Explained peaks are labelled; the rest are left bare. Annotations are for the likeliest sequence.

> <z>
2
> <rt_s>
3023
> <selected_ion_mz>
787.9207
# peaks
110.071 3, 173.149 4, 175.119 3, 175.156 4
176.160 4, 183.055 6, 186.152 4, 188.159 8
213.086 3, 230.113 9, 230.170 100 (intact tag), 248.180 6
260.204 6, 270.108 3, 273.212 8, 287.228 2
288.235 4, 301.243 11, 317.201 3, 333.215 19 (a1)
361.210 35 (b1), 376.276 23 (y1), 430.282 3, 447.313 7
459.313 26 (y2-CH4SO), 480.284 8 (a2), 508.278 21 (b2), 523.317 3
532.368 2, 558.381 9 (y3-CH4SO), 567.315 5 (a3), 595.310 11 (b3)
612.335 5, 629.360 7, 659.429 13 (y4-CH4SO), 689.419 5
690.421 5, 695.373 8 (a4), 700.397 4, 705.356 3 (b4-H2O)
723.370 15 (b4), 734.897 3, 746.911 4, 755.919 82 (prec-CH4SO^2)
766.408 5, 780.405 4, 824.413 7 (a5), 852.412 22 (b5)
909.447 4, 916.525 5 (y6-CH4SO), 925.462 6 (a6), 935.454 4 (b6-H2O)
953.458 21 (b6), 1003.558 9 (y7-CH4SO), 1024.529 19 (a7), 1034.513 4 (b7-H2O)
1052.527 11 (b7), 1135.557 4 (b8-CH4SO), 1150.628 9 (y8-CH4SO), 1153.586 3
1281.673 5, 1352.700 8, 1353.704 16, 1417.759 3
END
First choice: (tmt)-MFSQETVM(ox)K(tmt)
How sure: very high, 99%
Modified residues: a TMT 6/10/11-plex tag on the N-terminus, oxidation on M8 and a TMT 6/10/11-plex tag on K9
Chemical formula: C63[13C]8H117N13[15N]2O20S2
Calculated mass: 1573.8250 Da
Share of listed intensity explained: 73%
Cleavages seen: 8 of 8
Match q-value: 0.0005
Source protein: Adipocyte plasma membrane-associated protein (Apmap, Q9D7N9)
Protein's organism: Mus musculus

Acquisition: Species listed for the study: Homo sapiens and Mus musculus. Experimental condition: method: TMT isobaric labelling, high pH reversed-phase fractionation, nanoLC-MS/MS DDA; fraction: fraction 3. Cleaved with trypsin. Peptides were fragmented with HCD.